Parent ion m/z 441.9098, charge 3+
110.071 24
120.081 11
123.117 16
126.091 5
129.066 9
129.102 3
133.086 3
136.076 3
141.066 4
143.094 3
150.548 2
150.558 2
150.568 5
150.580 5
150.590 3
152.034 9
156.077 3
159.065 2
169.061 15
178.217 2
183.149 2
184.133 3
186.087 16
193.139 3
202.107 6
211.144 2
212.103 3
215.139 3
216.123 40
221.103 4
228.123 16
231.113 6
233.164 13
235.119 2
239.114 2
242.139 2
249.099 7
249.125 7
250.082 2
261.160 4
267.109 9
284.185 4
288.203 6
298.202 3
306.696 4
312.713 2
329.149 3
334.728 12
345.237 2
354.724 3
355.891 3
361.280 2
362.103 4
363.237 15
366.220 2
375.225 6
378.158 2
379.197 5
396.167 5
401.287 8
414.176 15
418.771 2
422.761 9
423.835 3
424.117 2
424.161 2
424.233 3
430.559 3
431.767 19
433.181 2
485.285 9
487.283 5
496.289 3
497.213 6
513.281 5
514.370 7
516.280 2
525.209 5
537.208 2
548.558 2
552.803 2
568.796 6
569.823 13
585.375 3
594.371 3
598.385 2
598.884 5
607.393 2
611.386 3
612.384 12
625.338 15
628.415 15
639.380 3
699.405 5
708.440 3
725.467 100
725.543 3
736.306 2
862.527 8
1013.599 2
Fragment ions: 725.47: y6, 110.07: immonium H, 431.77: y7²⁺, 186.09: b2, 414.18: internal FEH, 625.34: y10-NH3²⁺, 363.24: y6²⁺, 628.42: y5, 169.06: b2-NH3, 569.82: y9²⁺, 120.08: immonium F, 267.11: internal EH, 401.29: y3, 862.53: y7, 514.37: y4, 249.10: internal EH-H2O, 288.20: y2, 396.17: internal FEH-H2O, 487.28: y8-H2O²⁺, 708.44: y6-NH3, 594.37: internal PNIIR, 496.29: y8²⁺, 354.72: y6-NH3²⁺, 212.10: internal PN, 611.39: y5-NH3, 235.12: internal HP, 239.11: internal EH-CO
Ranked matches:
1. GQFEHPNIIRL 99%
Elemental formula: C60H94N18O16; Calculated monoisotopic mass: 1322.7095 Da; Error: -1.5 ppm; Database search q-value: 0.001; Protein match: Ephrin type-B receptor 4 (EPHB4, P54760); Species: Homo sapiens; Residues whose order the peaks leave open: G1-Q2, R10-L11

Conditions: Sample: Homo sapiens. Sample conditions: extract: HLA-I bound peptides (immunoprecipitation). Undigested sample; no protease applied. The mass spectrometer used was Orbitrap Fusion Lumos, with HCD as the fragmentation method.